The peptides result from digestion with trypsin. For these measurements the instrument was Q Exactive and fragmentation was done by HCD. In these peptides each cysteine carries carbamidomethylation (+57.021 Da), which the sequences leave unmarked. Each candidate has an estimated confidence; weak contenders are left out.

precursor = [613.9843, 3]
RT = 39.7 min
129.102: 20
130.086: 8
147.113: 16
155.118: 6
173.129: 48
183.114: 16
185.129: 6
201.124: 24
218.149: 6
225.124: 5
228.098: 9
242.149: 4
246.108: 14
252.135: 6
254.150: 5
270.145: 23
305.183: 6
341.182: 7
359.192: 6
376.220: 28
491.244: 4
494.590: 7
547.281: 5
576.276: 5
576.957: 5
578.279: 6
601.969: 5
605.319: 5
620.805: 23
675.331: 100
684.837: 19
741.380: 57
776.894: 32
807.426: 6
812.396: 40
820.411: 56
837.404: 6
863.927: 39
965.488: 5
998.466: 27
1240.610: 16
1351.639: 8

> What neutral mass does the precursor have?
Neutral mass = 3 × (m/z − 1.00728) = 1838.931 Da.

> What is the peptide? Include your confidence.
LSSALQK[GG]WHPSDASAK (near certain, 99%)

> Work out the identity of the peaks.
y1 (147.113), y2 (218.149), y3 (305.183), y4 (376.220), y5 (491.244), y6 (578.279), y7 (675.331), y8 (812.396), y9 (998.466), y10 (1240.610), y10²⁺ (620.805), y11²⁺ (684.837), y12²⁺ (741.380), y13²⁺ (776.894), y14²⁺ (820.411), y14³⁺ (547.281), y15²⁺ (863.927), b2 (201.124), b4 (359.192), y1-H2O (129.102), y1-NH3 (130.086), y11-NH3 (1351.639), b2-H2O (183.114), b3-H2O (270.145), b4-H2O (341.182), a2 (173.129), internal AL (185.129), internal SSA-H2O (228.098), internal LQ (242.149), internal SSA (246.108)